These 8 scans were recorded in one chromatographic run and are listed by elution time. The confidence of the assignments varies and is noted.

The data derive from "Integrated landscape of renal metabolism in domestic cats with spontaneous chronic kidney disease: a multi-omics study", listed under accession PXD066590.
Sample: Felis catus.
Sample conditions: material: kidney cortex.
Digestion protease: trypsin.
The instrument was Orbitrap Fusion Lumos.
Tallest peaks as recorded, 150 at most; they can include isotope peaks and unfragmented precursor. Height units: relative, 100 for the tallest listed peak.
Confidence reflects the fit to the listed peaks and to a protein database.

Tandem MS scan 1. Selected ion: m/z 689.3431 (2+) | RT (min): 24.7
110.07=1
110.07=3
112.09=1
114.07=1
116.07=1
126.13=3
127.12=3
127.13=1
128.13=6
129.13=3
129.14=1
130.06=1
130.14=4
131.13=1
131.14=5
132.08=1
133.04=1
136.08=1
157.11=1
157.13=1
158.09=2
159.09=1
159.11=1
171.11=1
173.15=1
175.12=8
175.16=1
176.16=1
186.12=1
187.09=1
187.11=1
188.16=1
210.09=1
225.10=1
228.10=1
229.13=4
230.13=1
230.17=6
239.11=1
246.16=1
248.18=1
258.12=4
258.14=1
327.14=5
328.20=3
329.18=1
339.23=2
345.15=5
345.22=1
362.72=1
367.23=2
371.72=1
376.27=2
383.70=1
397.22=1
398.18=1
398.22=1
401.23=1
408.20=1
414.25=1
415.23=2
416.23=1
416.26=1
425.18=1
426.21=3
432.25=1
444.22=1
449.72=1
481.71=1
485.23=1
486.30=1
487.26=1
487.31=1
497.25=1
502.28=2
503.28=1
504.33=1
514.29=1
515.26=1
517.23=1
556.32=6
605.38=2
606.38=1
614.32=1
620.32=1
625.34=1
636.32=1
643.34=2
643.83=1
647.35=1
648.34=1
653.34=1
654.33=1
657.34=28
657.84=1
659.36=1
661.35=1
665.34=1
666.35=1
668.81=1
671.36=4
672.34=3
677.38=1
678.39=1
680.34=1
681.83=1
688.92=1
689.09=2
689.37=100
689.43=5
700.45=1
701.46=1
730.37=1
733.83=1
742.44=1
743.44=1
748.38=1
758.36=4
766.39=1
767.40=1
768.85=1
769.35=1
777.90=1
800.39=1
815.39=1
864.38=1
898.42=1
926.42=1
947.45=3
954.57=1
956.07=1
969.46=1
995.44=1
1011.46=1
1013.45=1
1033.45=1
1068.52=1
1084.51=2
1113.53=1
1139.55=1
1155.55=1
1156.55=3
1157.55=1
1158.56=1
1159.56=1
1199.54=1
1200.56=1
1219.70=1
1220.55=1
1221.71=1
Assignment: [TMT6plex]-HFEN[Deamidated]GM[Oxidation]AVAR [secure, 99%]
Bond coverage: 9 of 9; Organism: Felis catus; Precursor neutral mass: 1376.672 Da; Order taken from the database: none
Assignments:
657.34: precursor-CH4SO^2
175.12: y1
556.32: y6-CH4SO
230.17: whole tag
128.13: tag reporter
131.14: tag reporter
758.36: b4
229.13: y2-NH3
130.14: tag reporter
110.07: immonium H
126.13: tag reporter
129.13: tag reporter
328.20: y3-NH3
127.12: tag reporter
947.45: y9-CH4SO
367.23: b1
339.23: a1
158.09: y1-NH3
643.34: b3
481.71: b6^2
620.32: y6
800.39: y8-CH4SO
969.46: b7-CH4SO
246.16: y2
514.29: b2
1068.52: b8-CH4SO
730.37: a4
408.20: b5^2
657.84: precursor-CH4SO^2 13C
157.11: y1-H2O
112.09: immonium R-NH3
898.42: b6-CH4SO
345.22: y3
486.30: a2
815.39: b5
680.34: precursor-H2O^2
1011.46: y9
1033.45: b7
416.26: y4
517.23: b7^2
131.13: tag reporter
129.14: tag reporter
864.38: y8
127.13: tag reporter
487.31: a2 13C

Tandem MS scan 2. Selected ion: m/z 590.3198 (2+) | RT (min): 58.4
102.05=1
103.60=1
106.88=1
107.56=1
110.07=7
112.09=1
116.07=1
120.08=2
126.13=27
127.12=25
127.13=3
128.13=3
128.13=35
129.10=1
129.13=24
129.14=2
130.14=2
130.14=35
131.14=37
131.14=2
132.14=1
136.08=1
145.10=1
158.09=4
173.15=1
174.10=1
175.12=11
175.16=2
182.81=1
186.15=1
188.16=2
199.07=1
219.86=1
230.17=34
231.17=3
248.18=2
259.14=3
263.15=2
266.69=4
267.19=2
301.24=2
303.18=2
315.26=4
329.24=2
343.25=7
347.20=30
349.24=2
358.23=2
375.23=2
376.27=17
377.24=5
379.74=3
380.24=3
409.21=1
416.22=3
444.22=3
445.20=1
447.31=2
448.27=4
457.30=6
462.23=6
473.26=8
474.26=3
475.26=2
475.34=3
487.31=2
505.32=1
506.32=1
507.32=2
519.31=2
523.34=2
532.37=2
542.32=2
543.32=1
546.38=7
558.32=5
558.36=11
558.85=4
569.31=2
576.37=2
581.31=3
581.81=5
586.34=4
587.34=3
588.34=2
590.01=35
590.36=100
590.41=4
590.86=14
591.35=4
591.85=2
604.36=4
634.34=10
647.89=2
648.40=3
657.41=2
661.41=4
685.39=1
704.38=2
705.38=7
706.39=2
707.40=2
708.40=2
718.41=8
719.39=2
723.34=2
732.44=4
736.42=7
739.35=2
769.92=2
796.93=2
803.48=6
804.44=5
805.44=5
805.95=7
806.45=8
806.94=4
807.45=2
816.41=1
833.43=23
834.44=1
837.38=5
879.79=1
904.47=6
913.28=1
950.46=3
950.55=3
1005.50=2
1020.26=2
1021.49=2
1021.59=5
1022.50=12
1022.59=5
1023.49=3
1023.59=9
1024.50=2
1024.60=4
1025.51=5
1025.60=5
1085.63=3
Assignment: [TMT6plex]-INFNN[Deamidated]ATR [secure, 99%]
Bond coverage: 7 of 7; Organism: Felis catus; Precursor neutral mass: 1178.625 Da; Order taken from the database: none
Assignments:
131.14: tag reporter
130.14: tag reporter
128.13: tag reporter
230.17: whole tag
347.20: y3
126.13: tag reporter
127.12: tag reporter
129.13: tag reporter
833.43: b5
175.12: y1
718.41: b4
343.25: b1
904.47: b6
457.30: b2
462.23: y4
581.81: precursor-NH3^2
805.44: a5
837.38: y7
158.09: y1-NH3
315.26: a1
604.36: b3
444.22: y4-H2O
259.14: y2-NH3
231.17: whole tag 13C
581.31: precursor-H2O^2
127.13: tag reporter
128.13: tag reporter
120.08: immonium F
129.14: tag reporter
131.14: tag reporter
130.14: tag reporter
576.37: a3
723.34: y6
445.20: y4-NH3
816.41: b5-NH3
132.14: tag reporter 13C
834.44: b5 13C
112.09: immonium R-NH3

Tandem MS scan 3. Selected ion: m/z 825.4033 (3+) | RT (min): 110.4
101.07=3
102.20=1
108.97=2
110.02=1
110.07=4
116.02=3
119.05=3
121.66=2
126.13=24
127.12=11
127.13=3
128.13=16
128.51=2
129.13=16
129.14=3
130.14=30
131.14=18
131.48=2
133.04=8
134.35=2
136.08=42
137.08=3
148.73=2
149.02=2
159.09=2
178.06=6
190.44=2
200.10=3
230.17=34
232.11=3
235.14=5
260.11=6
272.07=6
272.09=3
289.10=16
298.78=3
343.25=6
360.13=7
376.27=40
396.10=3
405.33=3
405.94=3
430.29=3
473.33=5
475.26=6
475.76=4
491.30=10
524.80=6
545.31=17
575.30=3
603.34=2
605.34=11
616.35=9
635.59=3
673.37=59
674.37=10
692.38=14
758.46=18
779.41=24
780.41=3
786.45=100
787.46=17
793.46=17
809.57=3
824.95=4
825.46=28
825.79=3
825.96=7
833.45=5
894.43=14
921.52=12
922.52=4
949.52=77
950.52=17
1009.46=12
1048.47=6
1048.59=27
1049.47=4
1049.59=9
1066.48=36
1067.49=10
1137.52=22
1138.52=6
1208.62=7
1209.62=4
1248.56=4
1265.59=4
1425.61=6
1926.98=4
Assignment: [TMT6plex]-LSDAGIYVC[Carbamidomethyl]QAGDDSSNDK[TMT6plex] selected as M+1 [secure, 99%]
Bond coverage: 18 of 18; Organism: Felis catus; Precursor neutral mass: 2473.188 Da (M+1 peak); Order taken from the database: none
Assignments:
786.45: b6
949.52: b7
673.37: b5
136.08: immonium Y
376.27: y1
1066.48: y8
230.17: whole tag
130.14: tag reporter
1048.59: b8
779.41: y5
126.13: tag reporter
1137.52: y9
758.46: a6
131.14: tag reporter
950.52: b7 13C
787.46: b6 13C
545.31: b3
128.13: tag reporter
289.10: internal C[Carbamidomethyl]Q
129.13: tag reporter
894.43: y6
692.38: y4
1009.46: y7
921.52: a7
127.12: tag reporter
605.34: y3
491.30: y2
674.37: b5 13C
1067.49: y8 13C
1049.59: b8 13C
616.35: b4
133.04: immonium C(cam)
1208.62: b9
360.13: internal C[Carbamidomethyl]QA
1138.52: y9 13C
343.25: b1
260.11: internal VC[Carbamidomethyl]
1425.61: y11
1048.47: y8-H2O
1248.56: y10-NH3
1265.59: y10
922.52: a7 13C
1209.62: b9 13C
1049.47: y8-H2O 13C
430.29: b2
200.10: internal QA
129.14: tag reporter
232.11: internal VC[Carbamidomethyl]-CO
101.07: immonium Q
780.41: y5 13C
137.08: immonium Y 13C
127.13: tag reporter

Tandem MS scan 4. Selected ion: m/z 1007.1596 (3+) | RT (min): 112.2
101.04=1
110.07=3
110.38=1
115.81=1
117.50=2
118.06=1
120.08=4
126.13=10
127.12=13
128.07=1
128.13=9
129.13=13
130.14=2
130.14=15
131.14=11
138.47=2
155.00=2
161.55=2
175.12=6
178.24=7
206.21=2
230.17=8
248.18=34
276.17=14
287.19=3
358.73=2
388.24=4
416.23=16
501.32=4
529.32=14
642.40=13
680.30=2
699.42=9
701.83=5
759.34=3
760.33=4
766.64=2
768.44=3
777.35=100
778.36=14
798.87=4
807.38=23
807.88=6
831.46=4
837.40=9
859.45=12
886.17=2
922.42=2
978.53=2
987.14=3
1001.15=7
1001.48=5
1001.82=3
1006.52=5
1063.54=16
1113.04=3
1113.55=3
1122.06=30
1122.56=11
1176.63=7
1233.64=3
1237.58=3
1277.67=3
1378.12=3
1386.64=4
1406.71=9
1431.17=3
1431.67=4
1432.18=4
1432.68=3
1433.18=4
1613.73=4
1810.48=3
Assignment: [TMT6plex]-GELLGC[Carbamidomethyl]FGLTEPNHGSDPGSMETRAR selected as M+2 [probable, 90%]
Bond coverage: 12 of 25; Organism: Felis catus; Precursor neutral mass: 3018.457 Da (M+2 peak); Order taken from the database: F7-G8, P12-R24
Assignments:
1063.54: b8
416.23: b2
130.14: tag reporter
529.32: b3
129.13: tag reporter
642.40: b4
127.12: tag reporter
859.45: b6
131.14: tag reporter
126.13: tag reporter
128.13: tag reporter
1406.71: b11
699.42: b5
230.17: whole tag
1176.63: b9
175.12: y1
120.08: immonium F
831.46: a6
1386.64: b24^2
388.24: a2
501.32: a3
110.07: immonium H
1277.67: b10
287.19: b1
130.14: tag reporter

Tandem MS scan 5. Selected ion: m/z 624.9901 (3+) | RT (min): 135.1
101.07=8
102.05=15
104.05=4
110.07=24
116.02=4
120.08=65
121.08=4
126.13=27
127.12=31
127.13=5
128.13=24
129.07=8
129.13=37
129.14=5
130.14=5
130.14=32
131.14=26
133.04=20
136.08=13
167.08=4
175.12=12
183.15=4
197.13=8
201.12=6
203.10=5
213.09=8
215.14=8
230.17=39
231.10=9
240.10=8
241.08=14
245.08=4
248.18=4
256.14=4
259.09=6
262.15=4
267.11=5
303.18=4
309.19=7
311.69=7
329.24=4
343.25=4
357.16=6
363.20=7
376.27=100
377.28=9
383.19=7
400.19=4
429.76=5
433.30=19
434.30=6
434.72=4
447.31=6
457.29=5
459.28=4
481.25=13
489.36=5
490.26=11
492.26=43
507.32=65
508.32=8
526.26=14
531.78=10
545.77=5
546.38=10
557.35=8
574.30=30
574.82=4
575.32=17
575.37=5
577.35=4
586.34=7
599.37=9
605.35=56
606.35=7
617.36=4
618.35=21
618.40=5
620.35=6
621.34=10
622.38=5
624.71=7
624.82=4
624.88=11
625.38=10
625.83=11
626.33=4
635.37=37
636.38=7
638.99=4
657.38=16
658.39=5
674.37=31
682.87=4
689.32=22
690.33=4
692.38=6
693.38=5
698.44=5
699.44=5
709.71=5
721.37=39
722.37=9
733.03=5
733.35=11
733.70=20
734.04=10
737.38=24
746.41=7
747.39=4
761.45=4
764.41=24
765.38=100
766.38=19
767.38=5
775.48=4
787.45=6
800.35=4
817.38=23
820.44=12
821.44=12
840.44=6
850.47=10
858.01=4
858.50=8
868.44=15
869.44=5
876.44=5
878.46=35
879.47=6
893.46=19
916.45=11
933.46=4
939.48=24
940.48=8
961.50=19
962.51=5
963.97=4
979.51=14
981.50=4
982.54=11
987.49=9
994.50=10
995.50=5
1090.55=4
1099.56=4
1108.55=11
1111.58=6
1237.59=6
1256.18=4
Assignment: [TMT6plex]-FDLC[Carbamidomethyl]LTEEQMK[TMT6plex] selected as M+1 [probable, 90%]
Bond coverage: 9 of 10; Organism: Felis catus; Precursor neutral mass: 1871.948 Da (M+1 peak); Order taken from the database: F1-D2
Assignments:
376.27: y1
765.38: b4
507.32: y2
120.08: immonium F
605.35: b3
492.26: b2
230.17: whole tag
129.13: tag reporter
635.37: y3
878.46: b5
130.14: tag reporter
127.12: tag reporter
126.13: tag reporter
131.14: tag reporter
128.13: tag reporter
764.41: y4
737.38: a4
618.35: y3-NH3
133.04: immonium C(cam)
893.46: y5
766.38: b4 13C
961.50: b6-H2O
102.05: immonium E
979.51: b6
241.08: internal EE-H2O
1108.55: b7
994.50: y6
850.47: a5
377.28: y1 13C
231.10: internal TE
215.14: internal LT
508.32: y2 13C
197.13: internal LT-H2O
213.09: internal TE-H2O
101.07: immonium Q
636.38: y3 13C
606.35: b3 13C
746.41: y4-H2O
1237.59: b8
879.47: b5 13C
259.09: internal EE
876.44: y5-NH3
203.10: internal TE-CO
127.13: tag reporter
129.14: tag reporter
767.38: b4 13C2
995.50: y6 13C
962.51: b6-H2O 13C
130.14: tag reporter
747.39: y4-NH3
1090.55: b7-H2O
617.36: y3-H2O
577.35: a3
104.05: immonium M
121.08: immonium F 13C

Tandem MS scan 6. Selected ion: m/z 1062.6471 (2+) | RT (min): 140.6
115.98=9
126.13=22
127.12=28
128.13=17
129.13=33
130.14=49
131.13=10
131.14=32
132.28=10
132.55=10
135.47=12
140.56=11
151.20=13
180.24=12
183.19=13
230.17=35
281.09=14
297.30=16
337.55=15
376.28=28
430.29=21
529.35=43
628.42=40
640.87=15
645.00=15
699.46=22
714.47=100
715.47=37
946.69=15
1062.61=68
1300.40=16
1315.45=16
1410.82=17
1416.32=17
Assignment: [TMT6plex]-VTVVAGPSQDIIPQLK[TMT6plex] selected as M+1 [probable, 90%]
Bond coverage: 6 of 15; Organism: Felis catus; Precursor neutral mass: 2123.280 Da (M+1 peak); Order taken from the database: V1-T2, G6-I12, P13-L15
Assignments:
714.47: y4
130.14: tag reporter
529.35: b3
628.42: b4
715.47: y4 13C
230.17: whole tag
129.13: tag reporter
131.14: tag reporter
127.12: tag reporter
376.28: y1
699.46: b5
126.13: tag reporter
430.29: b2
128.13: tag reporter

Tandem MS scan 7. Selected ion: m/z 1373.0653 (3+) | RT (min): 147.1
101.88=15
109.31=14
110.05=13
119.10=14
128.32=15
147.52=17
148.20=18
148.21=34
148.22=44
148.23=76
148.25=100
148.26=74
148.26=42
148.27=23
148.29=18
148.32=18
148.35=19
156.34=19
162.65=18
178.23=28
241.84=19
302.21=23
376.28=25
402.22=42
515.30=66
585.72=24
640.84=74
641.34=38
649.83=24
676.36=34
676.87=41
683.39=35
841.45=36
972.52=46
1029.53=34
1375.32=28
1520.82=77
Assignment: [TMT6plex]-GDIPASTTGPTAAAQIISAAGDTLSVPAPAVQHEESVK[TMT6plex] selected as M+1 [uncertain, 60%]
Precursor neutral mass: 4116.174 Da (M+1 peak)
Assignments:
1520.82: y12
515.30: b3
972.52: b8
402.22: b2
676.87: y10^2
683.39: b5
1029.53: b9
376.28: y1

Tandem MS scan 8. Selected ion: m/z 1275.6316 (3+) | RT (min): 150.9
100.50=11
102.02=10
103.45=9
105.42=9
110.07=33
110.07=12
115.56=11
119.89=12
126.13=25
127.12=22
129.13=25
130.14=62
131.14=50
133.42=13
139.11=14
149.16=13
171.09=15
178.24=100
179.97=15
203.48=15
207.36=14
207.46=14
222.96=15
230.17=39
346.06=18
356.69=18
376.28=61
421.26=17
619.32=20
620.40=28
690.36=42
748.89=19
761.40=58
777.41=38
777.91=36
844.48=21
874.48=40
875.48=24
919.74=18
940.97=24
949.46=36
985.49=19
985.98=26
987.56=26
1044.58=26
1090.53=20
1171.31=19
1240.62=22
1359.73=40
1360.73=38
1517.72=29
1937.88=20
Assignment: [TMT6plex]-SSQSAALLGVTDHGPSC[Carbamidomethyl]APLQMFTEEEMMIK[TMT6plex] selected as M+1 [probable, 90%]
Bond coverage: 13 of 30; Organism: Felis catus; Precursor neutral mass: 3823.873 Da (M+1 peak); Order taken from the database: S1-S4, V10-D12, P15-C17, A18-Q21, M22-M28, M29-I30
Assignments:
130.14: tag reporter
376.28: y1
761.40: b6
131.14: tag reporter
690.36: b5
874.48: b7
1359.73: b12
230.17: whole tag
777.41: b14^2
1360.73: b12 13C
949.46: b17^2
777.91: b14^2 13C
110.07: immonium H
1517.72: y10
620.40: y3
987.56: b8
1044.58: b9
126.13: tag reporter
129.13: tag reporter
875.48: b7 13C
127.12: tag reporter
619.32: b4
748.89: b13^2